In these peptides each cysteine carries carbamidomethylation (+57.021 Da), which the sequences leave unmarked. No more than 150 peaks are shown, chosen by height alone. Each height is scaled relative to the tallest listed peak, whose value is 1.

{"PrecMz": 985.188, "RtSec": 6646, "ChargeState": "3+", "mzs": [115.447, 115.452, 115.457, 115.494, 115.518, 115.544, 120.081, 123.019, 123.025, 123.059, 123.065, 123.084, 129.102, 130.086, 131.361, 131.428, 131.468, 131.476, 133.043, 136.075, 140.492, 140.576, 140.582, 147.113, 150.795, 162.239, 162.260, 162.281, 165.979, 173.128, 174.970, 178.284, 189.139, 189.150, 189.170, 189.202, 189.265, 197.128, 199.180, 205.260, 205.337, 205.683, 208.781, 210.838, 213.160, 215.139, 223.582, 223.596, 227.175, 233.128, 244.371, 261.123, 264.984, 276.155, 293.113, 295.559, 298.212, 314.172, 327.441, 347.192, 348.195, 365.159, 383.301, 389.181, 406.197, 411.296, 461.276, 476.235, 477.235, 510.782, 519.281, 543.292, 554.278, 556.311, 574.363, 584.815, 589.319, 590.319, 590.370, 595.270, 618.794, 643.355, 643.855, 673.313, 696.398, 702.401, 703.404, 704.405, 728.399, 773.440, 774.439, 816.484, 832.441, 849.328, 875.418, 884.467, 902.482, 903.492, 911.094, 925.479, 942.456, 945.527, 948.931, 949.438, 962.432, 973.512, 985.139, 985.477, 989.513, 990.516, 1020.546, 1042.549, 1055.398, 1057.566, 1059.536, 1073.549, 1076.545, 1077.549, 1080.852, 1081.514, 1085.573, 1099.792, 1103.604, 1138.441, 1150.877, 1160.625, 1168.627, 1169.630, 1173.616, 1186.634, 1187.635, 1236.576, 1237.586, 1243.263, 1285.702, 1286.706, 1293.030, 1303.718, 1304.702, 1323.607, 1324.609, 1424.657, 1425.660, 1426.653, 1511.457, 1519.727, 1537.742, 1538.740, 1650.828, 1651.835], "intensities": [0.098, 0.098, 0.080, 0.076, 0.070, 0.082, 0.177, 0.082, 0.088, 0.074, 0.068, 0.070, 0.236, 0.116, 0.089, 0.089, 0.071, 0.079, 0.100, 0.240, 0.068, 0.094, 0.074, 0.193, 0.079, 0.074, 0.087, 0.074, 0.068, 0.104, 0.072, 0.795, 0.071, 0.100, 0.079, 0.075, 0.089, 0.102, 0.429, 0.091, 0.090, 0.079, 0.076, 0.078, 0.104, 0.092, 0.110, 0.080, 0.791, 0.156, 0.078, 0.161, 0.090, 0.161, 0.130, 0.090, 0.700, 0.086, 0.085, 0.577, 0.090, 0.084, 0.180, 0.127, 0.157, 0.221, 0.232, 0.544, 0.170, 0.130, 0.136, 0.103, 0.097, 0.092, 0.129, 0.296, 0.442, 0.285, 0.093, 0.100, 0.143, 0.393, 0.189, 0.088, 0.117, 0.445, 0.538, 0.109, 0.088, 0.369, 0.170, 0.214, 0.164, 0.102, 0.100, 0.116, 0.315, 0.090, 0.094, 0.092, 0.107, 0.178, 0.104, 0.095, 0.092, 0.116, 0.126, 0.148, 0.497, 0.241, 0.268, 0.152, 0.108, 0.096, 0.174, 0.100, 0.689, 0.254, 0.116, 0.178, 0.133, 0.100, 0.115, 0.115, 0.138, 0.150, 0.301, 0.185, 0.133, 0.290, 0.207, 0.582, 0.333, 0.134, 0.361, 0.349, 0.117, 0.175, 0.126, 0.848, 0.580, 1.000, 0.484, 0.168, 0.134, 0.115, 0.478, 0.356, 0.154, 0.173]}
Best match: ILALYELEGTTVLLTSCSSEALLEAEK (fairly confident)
Bond coverage: 23 of 26
Protein: Protein mono-ADP-ribosyltransferase PARP14 (PARP14, Q460N5)
Protein positions: 564-590
Ions assigned: 129.102 y1-H2O; 130.086 y1-NH3; 133.043 imm. C(cam); 136.075 imm. Y; 147.113 y1; 197.128 int LT-H2O; 199.180 a2; 213.160 int VL; 215.139 int LT; 227.175 b2; 276.155 y2; 293.113 int YE; 298.212 b3; 314.172 int EAL; 347.192 y3; 348.195 y3 iso1; 383.301 a4; 406.197 int LYE; 411.296 b4; 461.276 int LALY; 476.235 y4; 477.235 int ALYE; 519.281 int LYEL; 574.363 b5; 589.319 y5; 590.319 y5 iso1; 618.794 y11++; 702.401 y6; 703.404 b6; 704.405 b6 iso1; 773.440 y7; 774.439 y7 iso1; 816.484 b7; 884.467 y8-H2O; 902.482 y8; 903.492 y8 iso1; 945.527 b8; 989.513 y9; 990.516 y9 iso1; 1076.545 y10; 1077.549 y10 iso1; 1103.604 b10; 1186.634 b11-H2O; 1187.635 b11-H2O iso1; 1236.576 y11; 1237.586 y11 iso1; 1285.702 b12-H2O; 1286.706 b12-H2O iso1; 1303.718 b12; 1323.607 y12; 1324.609 y12 iso1; 1424.657 y13; 1425.660 y13 iso1; 1426.653 y13 iso2; 1519.727 y14-H2O; 1537.742 y14; 1538.740 y14 iso1; 1650.828 y15; 1651.835 y15 iso1

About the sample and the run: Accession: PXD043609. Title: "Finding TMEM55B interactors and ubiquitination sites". Species sampled: Homo sapiens. Sample details: strain: U2OS; material: cells; genotype: overexpression of TMEM55B-GFP; extract: GFP immunoprecipitation, gel bands. The peptides result from digestion with trypsin. Peptides were fragmented with HCD and the spectra were recorded on Orbitrap Fusion Lumos.